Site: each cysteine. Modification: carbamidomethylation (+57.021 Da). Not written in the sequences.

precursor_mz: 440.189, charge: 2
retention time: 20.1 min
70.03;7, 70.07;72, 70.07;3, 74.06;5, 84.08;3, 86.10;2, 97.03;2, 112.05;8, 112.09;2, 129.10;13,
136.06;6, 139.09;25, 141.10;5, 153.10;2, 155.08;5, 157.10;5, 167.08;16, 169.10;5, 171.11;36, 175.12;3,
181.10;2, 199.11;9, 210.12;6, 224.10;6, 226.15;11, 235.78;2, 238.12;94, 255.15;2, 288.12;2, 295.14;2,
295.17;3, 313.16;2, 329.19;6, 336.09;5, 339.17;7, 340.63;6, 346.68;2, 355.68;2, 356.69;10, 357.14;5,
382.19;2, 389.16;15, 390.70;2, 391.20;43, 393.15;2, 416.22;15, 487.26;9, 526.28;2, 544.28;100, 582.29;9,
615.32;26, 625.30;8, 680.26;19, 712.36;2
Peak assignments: 175.12 = y1 | 329.19 = y3 | 416.22 = y4 | 487.26 = y5 | 544.28 = y6 | 615.32 = y7 | 356.69 = y8²⁺ | 336.09 = b3 | 255.15 = y2-NH3 | 167.08 = b2-H3PO4 | 238.12 = b3-H3PO4 | 295.14 = b4-H3PO4 | 391.20 = precursor-H3PO4²⁺ | 141.10 = internal-PA-CO | 155.08 = internal-GP | 169.10 = internal-PA | 70.07 = imm. P | 112.09 = imm. R-NH3
What it could be: {"S[Phospho]PAGASGPR": "confident, 99%"}
Mods: phosphorylation on S1 | Calculated monoisotopic mass: 878.3647 Da | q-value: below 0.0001 | Species: Macaca mulatta | Precursor neutral mass: 878.363 Da | Order not shown by the fragments: G7-P8

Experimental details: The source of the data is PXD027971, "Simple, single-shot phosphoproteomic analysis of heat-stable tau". Organisms in this study: Macaca mulatta and Rattus norvegicus. The sample: material: dorsolateral prefrontal cortex; time: 28.6 years of age; age group: aged; extract: heat-stable fraction, TiO2 phosphopeptide enrichment. Digestion was done with trypsin. The mass spectrometer was Q Exactive.